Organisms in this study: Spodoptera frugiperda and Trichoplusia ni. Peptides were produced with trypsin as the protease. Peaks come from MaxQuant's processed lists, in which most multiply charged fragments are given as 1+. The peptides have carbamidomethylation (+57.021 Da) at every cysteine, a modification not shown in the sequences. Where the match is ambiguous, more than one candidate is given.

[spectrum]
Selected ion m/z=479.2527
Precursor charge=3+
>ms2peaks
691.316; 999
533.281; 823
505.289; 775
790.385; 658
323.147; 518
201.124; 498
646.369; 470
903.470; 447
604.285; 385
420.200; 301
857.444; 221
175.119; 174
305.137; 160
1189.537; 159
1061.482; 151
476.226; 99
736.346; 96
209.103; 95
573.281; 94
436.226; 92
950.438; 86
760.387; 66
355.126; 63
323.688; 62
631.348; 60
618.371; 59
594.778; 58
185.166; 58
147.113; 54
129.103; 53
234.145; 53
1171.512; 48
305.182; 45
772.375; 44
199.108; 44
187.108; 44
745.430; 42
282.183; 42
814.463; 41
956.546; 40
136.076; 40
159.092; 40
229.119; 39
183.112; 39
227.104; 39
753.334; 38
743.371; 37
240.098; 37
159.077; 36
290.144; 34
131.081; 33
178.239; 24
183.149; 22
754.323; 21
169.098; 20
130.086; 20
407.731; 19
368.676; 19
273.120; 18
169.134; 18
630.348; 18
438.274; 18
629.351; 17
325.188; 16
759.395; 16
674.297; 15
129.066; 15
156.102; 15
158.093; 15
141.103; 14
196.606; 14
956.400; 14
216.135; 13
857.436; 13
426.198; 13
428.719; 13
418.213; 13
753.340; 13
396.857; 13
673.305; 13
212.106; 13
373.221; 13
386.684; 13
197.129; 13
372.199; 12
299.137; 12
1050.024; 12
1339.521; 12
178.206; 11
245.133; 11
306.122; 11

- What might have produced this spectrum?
  HANPIIVSAGWDR
Match probability: 99%

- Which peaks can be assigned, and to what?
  [(129.066, "internal AG"), (131.081, "internal SA-CO"), (158.093, "y1-NH3"), (159.077, "internal SA"), (159.092, "immonium W"), (169.098, "internal VS-H2O"), (175.119, "y1"), (187.108, "internal VS"), (209.103, "b2"), (273.120, "y2-NH3"), (290.144, "y2"), (305.137, "b3-H2O"), (306.122, "b3-NH3"), (323.147, "b3"), (323.688, "b6 2+"), (325.188, "internal NPI"), (373.221, "b7 2+"), (407.731, "b8-H2O 2+"), (420.200, "b4"), (438.274, "internal NPII"), (476.226, "y3"), (505.289, "a5"), (533.281, "b5"), (604.285, "y5"), (618.371, "a6"), (646.369, "b6"), (673.305, "y6-H2O"), (691.316, "y6"), (745.430, "b7"), (772.375, "y7-H2O"), (790.385, "y7"), (814.463, "b8-H2O"), (903.470, "y8")]

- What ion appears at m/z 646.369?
  The annotation at m/z 646.369 is b6, which stands for the first 6 residues (HANPII), charge 1+.

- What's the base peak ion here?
  m/z 691.316 is due to y6, that is, the last 6 residues (SAGWDR), charge 1+.

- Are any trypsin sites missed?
  No.